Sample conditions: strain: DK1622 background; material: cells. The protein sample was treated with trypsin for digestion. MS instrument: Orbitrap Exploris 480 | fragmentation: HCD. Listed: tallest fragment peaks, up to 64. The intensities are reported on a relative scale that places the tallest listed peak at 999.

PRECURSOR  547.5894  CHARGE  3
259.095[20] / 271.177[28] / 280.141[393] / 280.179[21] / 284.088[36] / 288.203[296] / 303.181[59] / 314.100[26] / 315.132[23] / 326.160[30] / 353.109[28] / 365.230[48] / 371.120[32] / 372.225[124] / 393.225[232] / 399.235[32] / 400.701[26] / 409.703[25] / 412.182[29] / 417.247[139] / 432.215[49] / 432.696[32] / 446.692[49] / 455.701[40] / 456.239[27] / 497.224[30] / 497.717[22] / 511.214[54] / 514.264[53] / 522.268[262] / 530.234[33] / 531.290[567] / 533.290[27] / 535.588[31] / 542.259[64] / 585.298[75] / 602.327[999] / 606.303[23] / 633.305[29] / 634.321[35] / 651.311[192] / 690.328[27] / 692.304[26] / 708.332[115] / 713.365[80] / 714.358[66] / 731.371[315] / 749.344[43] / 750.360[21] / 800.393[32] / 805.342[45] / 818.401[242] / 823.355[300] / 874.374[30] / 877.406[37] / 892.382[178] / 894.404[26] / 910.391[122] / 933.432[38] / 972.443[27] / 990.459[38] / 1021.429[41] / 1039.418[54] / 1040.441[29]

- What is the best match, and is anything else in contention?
  AHAIEEGDSEANEIR (firm)

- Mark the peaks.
  259.095 int. EE; 271.177 y2-NH3; 280.141 b3; 288.203 y2; 315.132 int. EAN; 326.160 b6++; 365.230 a4; 393.225 b4; 399.235 y3-H2O; 400.701 y7-H2O++; 409.703 y7++; 412.182 b8++; 417.247 y3; 446.692 b9-H2O++; 455.701 b9++; 511.214 b10-H2O++; 514.264 y4-NH3; 522.268 b5; 531.290 y4; 585.298 y5-NH3; 602.327 y5; 633.305 b6-H2O; 651.311 b6; 690.328 b7-H2O; 708.332 b7; 713.365 y6-H2O; 731.371 y6; 800.393 y7-H2O; 805.342 b8-H2O; 818.401 y7; 823.355 b8; 892.382 b9-H2O; 910.391 b9; 933.432 y8; 972.443 y9-H2O; 990.459 y9; 1021.429 b10-H2O

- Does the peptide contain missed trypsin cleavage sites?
  No, none.

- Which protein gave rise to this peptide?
  histidine kinase (MXAN_0612, Q1DEP3), residues 617 to 631.

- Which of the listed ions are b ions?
  b3, b4, b5, b6, b7, b8 and b9.